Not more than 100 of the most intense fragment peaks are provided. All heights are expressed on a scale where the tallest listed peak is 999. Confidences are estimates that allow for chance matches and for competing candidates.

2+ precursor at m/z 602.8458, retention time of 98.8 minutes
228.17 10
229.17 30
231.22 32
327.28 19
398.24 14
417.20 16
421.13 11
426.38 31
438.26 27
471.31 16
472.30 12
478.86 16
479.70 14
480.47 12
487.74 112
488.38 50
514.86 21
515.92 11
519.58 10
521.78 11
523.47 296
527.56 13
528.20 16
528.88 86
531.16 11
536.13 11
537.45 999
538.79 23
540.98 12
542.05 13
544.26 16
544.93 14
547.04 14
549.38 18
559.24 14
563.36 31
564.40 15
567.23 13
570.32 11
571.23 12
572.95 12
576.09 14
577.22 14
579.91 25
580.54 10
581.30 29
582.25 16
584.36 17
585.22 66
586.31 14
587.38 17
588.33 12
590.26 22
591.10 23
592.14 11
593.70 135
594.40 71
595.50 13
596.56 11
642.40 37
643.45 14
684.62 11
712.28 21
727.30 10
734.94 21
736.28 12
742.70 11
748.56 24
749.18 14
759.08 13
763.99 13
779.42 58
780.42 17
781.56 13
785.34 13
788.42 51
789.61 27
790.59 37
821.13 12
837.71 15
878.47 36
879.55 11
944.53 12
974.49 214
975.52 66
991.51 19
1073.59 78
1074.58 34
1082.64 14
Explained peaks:
- y2 +VL, 231.22
- y6, 779.42
- y7 +V, 878.47
- b5, 426.38
- b6 +H, 563.36
- b8 +PQ, 788.42
- b9 +W, 974.49
- b10++ +V, 537.45
- prec-H2O++, 593.70
- b6 iso1, 564.40
- y6 iso1, 780.42
- b8 iso1, 789.61
- y7 iso1, 879.55
- b9 iso1, 975.52
Candidate peptides:
- GGVLVHPQWVL (near certain)
PTMs: none | Precursor error: +0.5 ppm | Explained intensity: 48% | Cleavages seen: 6 of 10 | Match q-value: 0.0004 | Neutral mass: 1203.677 Da | Peptide ends: one end was not made by the enzyme | Residues the ladder does not order: G1-L4, P7-Q8

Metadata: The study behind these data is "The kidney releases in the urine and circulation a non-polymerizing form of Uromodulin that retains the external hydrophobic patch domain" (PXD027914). Species of origin: Homo sapiens. The sample: method: Orbitrap Fusion Lumos, chymotrypsin digest, CID. Protein cleavage by chymotrypsin. Fragment ions were generated by CID. Expect fragment mass errors of up to 0.5 m/z.